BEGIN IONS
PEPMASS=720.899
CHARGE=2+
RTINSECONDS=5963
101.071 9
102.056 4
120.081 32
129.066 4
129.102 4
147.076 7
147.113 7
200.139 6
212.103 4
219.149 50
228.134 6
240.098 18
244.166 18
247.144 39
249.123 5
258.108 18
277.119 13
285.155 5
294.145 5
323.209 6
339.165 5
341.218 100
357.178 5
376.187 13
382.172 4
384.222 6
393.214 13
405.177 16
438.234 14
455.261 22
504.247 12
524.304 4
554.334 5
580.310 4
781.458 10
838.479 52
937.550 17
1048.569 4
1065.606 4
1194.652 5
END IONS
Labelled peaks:
- y3, 341.218
- y9, 838.479
- a2, 219.149
- b2, 247.144
- imm(F), 120.081
- y4, 455.261
- EQ-H2O internal, 240.098
- EQ internal, 258.108
- y2, 244.166
- y10, 937.550
- FEQ internal, 405.177
- y4-NH3, 438.234
- b3, 376.187
- FE internal, 277.119
- b4, 504.247
- y8, 781.458
- imm(Q), 101.071
- y1, 147.113
- y3-H2O, 323.209
- GLVN internal, 384.222
- QV-CO internal, 200.139
- QV internal, 228.134
- EQV-H2O internal, 339.165
- y5, 554.334
- QVG internal, 285.155
- FE-CO internal, 249.123
- y12, 1194.652
- EQV internal, 357.178
- y11, 1065.606
- imm(E), 102.056
- y1-H2O, 129.102
- NP internal, 212.103
Candidate: VFEQVGGGLVNPPK
Conf.: 0.99
Modifications: none
Calculated monoisotopic mass: 1439.7773 Da
Intensity explained: 92%
Bond coverage: 10 of 13
Protein match: Protein F37C4.5 (CELE_ZK1055.7, O76449)
Taxon: Caenorhabditis elegans
Measured neutral mass: 1439.783 Da
Stretches of unproven order: V1-F2, G7-L9

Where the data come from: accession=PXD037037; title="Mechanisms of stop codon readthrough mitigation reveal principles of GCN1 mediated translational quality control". Organisms in this study: Caenorhabditis elegans and Homo sapiens. Digest: trypsin. The instrument in this experiment was Q Exactive HF; ions were fragmented by HCD.